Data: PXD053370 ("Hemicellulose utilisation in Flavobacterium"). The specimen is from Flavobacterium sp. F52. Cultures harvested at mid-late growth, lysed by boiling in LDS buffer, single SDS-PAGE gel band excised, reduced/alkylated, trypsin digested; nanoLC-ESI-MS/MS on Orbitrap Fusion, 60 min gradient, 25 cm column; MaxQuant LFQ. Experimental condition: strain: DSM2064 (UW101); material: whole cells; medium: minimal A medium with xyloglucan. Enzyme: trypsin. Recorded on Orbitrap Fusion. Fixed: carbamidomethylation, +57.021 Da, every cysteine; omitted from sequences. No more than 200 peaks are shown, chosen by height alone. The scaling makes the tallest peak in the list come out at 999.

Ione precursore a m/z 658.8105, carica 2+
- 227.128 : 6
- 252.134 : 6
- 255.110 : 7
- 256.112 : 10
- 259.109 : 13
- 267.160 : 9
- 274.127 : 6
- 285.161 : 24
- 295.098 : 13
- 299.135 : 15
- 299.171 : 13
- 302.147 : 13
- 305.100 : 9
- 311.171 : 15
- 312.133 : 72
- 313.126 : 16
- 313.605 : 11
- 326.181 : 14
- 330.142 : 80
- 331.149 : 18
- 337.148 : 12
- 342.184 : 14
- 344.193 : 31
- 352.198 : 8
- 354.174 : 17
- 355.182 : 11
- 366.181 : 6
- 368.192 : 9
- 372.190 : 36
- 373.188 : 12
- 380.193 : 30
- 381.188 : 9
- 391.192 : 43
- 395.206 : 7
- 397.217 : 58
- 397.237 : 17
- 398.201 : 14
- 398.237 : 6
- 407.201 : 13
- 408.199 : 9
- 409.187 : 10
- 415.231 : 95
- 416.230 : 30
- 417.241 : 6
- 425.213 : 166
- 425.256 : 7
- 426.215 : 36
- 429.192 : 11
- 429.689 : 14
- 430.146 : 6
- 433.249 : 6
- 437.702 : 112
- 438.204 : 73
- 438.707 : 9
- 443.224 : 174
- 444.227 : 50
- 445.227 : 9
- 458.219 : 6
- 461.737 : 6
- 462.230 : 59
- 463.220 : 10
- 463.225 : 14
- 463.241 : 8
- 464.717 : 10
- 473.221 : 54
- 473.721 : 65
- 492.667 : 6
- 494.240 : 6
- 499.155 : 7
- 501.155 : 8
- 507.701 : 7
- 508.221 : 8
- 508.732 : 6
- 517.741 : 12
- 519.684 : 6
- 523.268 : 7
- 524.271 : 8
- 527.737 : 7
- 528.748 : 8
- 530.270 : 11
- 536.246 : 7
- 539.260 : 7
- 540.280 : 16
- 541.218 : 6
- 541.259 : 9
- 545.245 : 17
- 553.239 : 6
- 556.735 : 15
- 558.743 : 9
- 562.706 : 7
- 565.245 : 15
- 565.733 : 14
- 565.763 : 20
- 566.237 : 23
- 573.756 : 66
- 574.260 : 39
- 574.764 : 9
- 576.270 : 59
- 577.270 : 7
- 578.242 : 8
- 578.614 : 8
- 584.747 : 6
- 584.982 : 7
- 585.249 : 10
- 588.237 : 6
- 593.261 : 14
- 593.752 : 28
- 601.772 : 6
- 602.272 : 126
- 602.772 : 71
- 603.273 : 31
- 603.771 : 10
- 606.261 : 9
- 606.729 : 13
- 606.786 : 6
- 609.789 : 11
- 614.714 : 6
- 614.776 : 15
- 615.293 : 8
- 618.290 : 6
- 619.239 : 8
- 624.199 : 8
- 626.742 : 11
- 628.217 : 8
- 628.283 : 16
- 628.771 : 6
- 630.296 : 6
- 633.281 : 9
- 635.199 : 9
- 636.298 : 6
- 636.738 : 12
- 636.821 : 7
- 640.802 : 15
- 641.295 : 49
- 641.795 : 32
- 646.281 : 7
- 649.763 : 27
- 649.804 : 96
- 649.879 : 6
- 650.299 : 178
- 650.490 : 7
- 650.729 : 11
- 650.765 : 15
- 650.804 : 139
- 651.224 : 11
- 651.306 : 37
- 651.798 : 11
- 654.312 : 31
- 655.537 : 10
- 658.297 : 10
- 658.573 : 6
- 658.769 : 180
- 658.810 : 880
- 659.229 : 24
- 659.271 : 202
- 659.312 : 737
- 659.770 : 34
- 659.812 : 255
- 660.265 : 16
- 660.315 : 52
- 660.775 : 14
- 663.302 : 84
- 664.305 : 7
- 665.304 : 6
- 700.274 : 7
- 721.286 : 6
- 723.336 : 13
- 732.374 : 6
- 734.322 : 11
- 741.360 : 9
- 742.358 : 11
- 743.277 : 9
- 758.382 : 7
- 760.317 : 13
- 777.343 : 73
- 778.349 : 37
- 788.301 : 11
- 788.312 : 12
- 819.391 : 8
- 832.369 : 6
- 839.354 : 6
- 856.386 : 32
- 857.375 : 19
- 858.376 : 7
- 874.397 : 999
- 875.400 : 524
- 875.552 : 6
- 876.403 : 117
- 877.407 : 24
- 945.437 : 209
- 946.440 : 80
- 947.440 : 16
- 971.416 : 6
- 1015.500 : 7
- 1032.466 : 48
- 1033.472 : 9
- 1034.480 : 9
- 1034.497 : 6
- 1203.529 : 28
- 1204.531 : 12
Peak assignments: 391.192 (y3 +SER), 462.230 (y4 +A), 576.270 (y5 +N), 663.302 (y6 +S), 777.343 (y7 +N), 874.397 (y8 +P), 437.702 (y8^2), 945.437 (y9 +A), 473.221 (y9^2), 1032.466 (y10 +S), 545.245 (y11^2 +G), 573.756 (y12^2 +G), 1203.529 (y13 +G), 602.272 (y13^2), 372.190 (b5), 443.224 (b6 +A), 540.280 (b7 +P), 654.312 (b8 +N), 741.360 (b9 +S), 373.188 (y3-H2O), 646.281 (y6-NH3), 760.317 (y7-NH3), 856.386 (y8-H2O), 857.375 (y8-NH3), 429.192 (y8-NH3^2), 508.221 (y10-NH3^2), 536.246 (y11-H2O^2), 565.245 (y12-NH3^2), 593.261 (y13-H2O^2), 593.752 (y13-NH3^2), 354.174 (b5-H2O), 425.213 (b6-H2O), 636.298 (b8-H2O), 723.336 (b9-H2O), 344.193 (a5), 415.231 (a6), 649.804 (prec-H2O^2), 650.299 (prec-NH3^2), 658.810 (prec^2), 299.135 (int(PNS)), 416.230 (a6+i), 426.215 (b6-H2O+i), 438.204 (y8^2+i), 438.707 (y8^2+2i), 444.227 (b6+i), 445.227 (b6+2i), 574.260 (y12^2+i), 574.764 (y12^2+2i), 577.270 (y5+i), 602.772 (y13^2+i), 603.273 (y13^2+2i), 603.771 (y13^2+3i), 659.312 (prec^2+i), 659.812 (prec^2+2i), 660.315 (prec^2+3i), 664.305 (y6+i), 778.349 (y7+i), 858.376 (y8-NH3+i), 875.400 (y8+i), 876.403 (y8+2i), 877.407 (y8+3i), 946.440 (y9+i), 947.440 (y9+2i), 1033.472 (y10+i), 1034.480 (y10+2i), 1204.531 (y13+i)
Suggested sequence: LGGGSAPNSNASER - 0.99
Modifications: none; Molecular formula: C51H85N19O22; Calculated mass: 1315.6117 Da; Precursor error: -4.0 ppm; Backbone bonds with an ion: 11 of 13; Residues the ladder does not order: S12-R14